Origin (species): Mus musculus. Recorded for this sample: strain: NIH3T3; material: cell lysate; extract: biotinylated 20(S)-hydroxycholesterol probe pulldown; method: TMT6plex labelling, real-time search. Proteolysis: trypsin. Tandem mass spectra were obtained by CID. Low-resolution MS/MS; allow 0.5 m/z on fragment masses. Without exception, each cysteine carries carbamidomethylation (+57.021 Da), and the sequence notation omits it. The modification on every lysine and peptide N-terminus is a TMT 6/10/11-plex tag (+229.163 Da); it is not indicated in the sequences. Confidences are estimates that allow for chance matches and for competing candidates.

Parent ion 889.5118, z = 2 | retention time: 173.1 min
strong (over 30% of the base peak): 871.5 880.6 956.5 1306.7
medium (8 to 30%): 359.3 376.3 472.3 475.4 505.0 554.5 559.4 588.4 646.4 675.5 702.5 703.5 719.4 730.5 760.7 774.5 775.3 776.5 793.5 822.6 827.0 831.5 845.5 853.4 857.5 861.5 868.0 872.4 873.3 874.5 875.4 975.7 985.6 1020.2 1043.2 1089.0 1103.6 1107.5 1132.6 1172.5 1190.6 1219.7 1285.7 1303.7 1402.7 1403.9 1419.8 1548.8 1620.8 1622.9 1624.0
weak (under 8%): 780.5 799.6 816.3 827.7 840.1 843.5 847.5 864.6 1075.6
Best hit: ELSSFYFSIVK, near certain, 99%
Formula: C80[13C]8H134N14[15N]2O22
Error: +1.3 ppm
Explained intensity: 49%
Bonds covered: 10 of 10
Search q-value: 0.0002
Protein match: Isoleucine--tRNA ligase, mitochondrial (Iars2, Q8BIJ6)
Location: 793-803
Taxon: Mus musculus
Order not shown by the fragments: none
Interpreted peaks: 359.3 -> b1; 376.3 -> y1; 472.3 -> b2; 475.4 -> y2; 559.4 -> b3; 588.4 -> y3; 646.4 -> b4; 675.5 -> y4; 793.5 -> b5; 822.6 -> y5; 880.6 -> parent-H2O++; 956.5 -> b6; 985.6 -> y6; 1075.6 -> a7; 1103.6 -> b7; 1132.6 -> y7; 1172.5 -> b8-H2O; 1190.6 -> b8; 1219.7 -> y8; 1285.7 -> b9-H2O; 1303.7 -> b9; 1306.7 -> y9; 1402.7 -> b10; 1403.9 -> b10 isotope; 1419.8 -> y10